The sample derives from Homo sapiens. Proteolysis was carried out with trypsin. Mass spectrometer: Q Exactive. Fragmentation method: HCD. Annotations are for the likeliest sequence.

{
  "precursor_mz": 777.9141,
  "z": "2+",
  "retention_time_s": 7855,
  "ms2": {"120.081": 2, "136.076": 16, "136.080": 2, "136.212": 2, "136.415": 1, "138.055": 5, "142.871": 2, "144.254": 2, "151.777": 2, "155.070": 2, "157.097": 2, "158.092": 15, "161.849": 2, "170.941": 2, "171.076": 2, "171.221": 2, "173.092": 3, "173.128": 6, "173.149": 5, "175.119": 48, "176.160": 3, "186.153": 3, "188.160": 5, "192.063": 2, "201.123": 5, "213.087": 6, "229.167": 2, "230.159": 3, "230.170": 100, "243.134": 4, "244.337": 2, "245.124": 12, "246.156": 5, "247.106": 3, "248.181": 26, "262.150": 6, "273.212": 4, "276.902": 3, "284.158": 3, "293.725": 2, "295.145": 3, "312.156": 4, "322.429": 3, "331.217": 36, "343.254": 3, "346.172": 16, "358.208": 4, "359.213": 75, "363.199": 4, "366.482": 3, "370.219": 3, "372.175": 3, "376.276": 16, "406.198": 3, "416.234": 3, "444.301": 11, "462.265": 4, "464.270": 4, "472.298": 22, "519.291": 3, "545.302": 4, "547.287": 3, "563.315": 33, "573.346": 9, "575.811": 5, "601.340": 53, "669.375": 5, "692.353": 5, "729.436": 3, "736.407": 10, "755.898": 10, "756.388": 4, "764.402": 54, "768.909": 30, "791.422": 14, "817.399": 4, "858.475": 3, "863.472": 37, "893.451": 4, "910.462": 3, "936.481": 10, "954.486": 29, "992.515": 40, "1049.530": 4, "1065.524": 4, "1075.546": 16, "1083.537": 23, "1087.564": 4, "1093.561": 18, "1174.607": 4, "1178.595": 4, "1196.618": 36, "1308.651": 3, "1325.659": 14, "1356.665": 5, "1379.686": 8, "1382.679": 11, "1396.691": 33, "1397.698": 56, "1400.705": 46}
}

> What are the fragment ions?
- 175.119: y1 +R
- 262.150: y2 +S
- 363.199: y3 +T
- 462.265: y4 +V
- 563.315: y5 +T
- 692.353: y6 +E
- 791.422: y7 +V
- 954.486: y8 +Y
- 1083.537: y9 +E
- 1196.618: y10 +I
- 359.213: b1 +(tmt)-E
- 472.298: b2 +I
- 601.340: b3 +E
- 764.402: b4 +Y
- 863.472: b5 +V
- 992.515: b6 +E
- 1093.561: b7 +T
- 158.092: y1-NH3
- 245.124: y2-NH3
- 346.172: y3-NH3
- 545.302: y5-H2O
- 936.481: y8-H2O
- 1065.524: y9-H2O
- 1178.595: y10-H2O
- 1075.546: b7-H2O
- 331.217: a1
- 444.301: a2
- 573.346: a3
- 736.407: a4
- 768.909: precursor-H2O 2+
- 173.128: int TV-CO
- 201.123: int TV
- 243.134: int IE
- 406.198: int IEY
- 136.076: Imm-Y
- 230.170: tag ion

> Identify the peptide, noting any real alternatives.
(tmt)-EIEYVETVTSR
Conf.: firm, 99%
Other possibilities: n/a

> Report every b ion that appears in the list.
b1, b2, b3, b4, b5, b6 and b7.

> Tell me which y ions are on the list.
y1, y2, y3, y4, y5, y6, y7, y8, y9 and y10.

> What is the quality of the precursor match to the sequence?
The deviation from the calculated m/z of 777.9143 is -0.2 ppm.